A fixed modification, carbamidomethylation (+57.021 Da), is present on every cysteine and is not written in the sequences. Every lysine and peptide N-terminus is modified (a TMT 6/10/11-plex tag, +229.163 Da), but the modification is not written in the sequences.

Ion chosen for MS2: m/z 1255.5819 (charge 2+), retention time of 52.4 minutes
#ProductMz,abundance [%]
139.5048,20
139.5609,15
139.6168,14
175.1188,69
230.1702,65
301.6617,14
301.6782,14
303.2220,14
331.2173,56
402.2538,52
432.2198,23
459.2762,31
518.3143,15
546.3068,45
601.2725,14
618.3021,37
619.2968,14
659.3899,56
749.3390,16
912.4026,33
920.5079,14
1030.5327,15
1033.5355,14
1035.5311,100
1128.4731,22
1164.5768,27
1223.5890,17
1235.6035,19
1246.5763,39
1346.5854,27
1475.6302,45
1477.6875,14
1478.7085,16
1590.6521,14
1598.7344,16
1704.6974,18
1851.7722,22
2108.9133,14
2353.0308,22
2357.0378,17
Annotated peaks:
ion	m/z
y1	175.1188
y3	432.2198
y4	618.3021
y5	749.3390
y6	912.4026
y8	1128.4731
y10	1346.5854
y11	1475.6302
y12	1590.6521
y13	1704.6974
y14	1851.7722
y17	2108.9133
b1	331.2173
b2	402.2538
b3	459.2762
b4	546.3068
b5	659.3899
b7	920.5079
b8	1035.5311
b9	1164.5768
b10	1235.6035
b13	1598.7344
y4-NH3	601.2725
a1	303.2220
a4	518.3143
p-H2O^2	1246.5763
cleaved tag	230.1702
Interpretation: TAGSLFNDEAFSEYMWQER, probability 0.99
Measured neutral mass: 2509.149 Da
Residues the ladder does not order: S12-E13, Q17-E18

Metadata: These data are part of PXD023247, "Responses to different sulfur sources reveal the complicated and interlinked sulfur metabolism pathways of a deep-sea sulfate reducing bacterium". Sample from Oceanidesulfovibrio marinus. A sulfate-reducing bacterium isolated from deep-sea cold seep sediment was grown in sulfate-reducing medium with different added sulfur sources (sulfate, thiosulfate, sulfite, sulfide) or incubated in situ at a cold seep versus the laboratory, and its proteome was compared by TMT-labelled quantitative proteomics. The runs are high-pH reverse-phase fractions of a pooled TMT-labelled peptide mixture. The sample: run type: fraction series; strain: CS1; material: cells. Digestion: trypsin. Tandem mass spectra were obtained on Q Exactive Plus by means of HCD fragmentation.